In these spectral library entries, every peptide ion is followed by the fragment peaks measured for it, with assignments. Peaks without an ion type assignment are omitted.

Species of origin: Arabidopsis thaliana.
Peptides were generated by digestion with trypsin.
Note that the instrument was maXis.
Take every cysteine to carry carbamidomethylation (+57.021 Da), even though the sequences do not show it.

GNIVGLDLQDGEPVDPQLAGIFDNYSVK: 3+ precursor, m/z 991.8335
226.1176,11 [internal PQ]
285.1548,20 [b3]
312.1549,12 [internal PVD]
333.2121,9 [y3]
339.2023,11 [internal PQL]
341.1461,5 [internal DPQ]
384.2249,18 [b4]
410.2419,6 [internal PQLA]
454.2297,9 [internal DPQL]
526.3351,5 [a6]
537.2653,13 [internal PVDPQ]
537.3012,19 [b6-NH3]
554.3295,33 [b6]
610.3184,11 [y5]
650.3511,16 [internal PVDPQL]
669.3588,7 [b7]
717.8707,7 [y13-NH3(2+)]
725.3469,23 [y6]
726.3807,100 [y13(2+)]
764.4248,9 [b8-H2O]
765.4189,9 [b8-NH3]
782.4399,14 [b8]
783.8943,21 [y14(2+)]
872.4166,96 [y7]
881.9545,79 [y16(2+)]
893.4691,5 [b9-NH3]
910.5060,14 [b9]
985.4996,19 [y8]
1023.4857,6 [y19-H2O(2+)]
1025.5262,10 [b10]
1032.4994,7 [y19(2+)]
1042.5203,100 [y9]
1113.5585,61 [y10]
1193.5708,14 [b12-H2O]
1211.5895,74 [b12]
1226.6510,7 [y11]
1227.6511,7 [y11 13C]
1295.6387,9 [y24(2+)]
1389.7035,6 [b14-H2O]
1407.7123,27 [b14]
1451.7540,25 [y13]
1522.7388,42 [b15]
1566.7814,9 [y14]
Conf.: almost certain, 99%